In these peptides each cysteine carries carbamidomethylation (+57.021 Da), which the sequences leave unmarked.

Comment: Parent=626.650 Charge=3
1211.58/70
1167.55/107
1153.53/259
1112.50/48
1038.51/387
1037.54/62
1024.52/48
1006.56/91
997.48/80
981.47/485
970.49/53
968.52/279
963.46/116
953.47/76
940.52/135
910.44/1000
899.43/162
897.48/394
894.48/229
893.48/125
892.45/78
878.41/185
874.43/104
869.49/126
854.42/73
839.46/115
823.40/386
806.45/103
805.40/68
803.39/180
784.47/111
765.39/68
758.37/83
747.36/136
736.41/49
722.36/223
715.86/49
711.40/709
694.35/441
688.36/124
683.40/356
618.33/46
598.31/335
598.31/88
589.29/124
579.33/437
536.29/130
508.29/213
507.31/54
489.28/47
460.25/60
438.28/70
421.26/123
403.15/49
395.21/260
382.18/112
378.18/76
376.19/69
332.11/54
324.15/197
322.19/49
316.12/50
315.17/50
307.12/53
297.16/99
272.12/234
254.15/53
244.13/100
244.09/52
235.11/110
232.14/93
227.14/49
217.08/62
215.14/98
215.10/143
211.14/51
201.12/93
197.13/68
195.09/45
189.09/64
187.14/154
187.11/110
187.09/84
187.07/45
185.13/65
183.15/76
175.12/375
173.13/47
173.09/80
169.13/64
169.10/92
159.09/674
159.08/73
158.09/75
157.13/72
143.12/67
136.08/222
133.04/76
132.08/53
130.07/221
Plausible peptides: {"RPLACLWASEDAIYGR": "confident, 99%"}
Molecular formula: C83H128N24O24S
Monoisotopic mass: 1876.9254 Da
Intensity explained: 56%
Backbone bonds with an ion: 12 of 15
Source protein: Enhanced intracellular survival protein (eis1, A0ABY3YVV7)
Organism: Streptomyces rimosus
Residues the ladder does not order: R1-A4
Interpreted peaks:
175.12	y1
232.14	y2
395.21	y3
508.29	y4
579.33	y5
694.35	y6
823.40	y7
910.44	y8
981.47	y9
1167.55	y10
438.28	b4
598.31	b5
711.40	b6
897.48	b7
968.52	b8
158.09	y1-NH3
378.18	y3-NH3
963.46	y9-H2O
421.26	b4-NH3
1037.54	b9-H2O
683.40	a6
869.49	a7
940.52	a8
157.13	internal LA-CO
159.08	internal AS
183.15	internal PL-CO
185.13	internal LA
187.07	internal DA
189.09	internal SE-CO
211.14	internal PL
217.08	internal SE
316.12	internal EDA
332.11	internal SED
403.15	internal ASED
133.04	Imm-C(cam)
136.08	Imm-Y
159.09	Imm-W

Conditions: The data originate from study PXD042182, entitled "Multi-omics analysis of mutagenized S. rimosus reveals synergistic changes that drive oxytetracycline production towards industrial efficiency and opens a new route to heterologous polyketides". Sample organism: Streptomyces rimosus subsp. rimosus. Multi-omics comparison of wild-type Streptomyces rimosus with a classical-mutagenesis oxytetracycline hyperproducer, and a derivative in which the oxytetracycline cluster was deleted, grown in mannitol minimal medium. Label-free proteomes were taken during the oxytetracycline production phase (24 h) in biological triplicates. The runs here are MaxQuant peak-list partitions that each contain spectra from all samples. Sample details: material: cells. Digestion protease: trypsin. The peptides were measured on Q Exactive HF. The peak lists were processed by MaxQuant, which moves fragments of known charge to their 1+ m/z.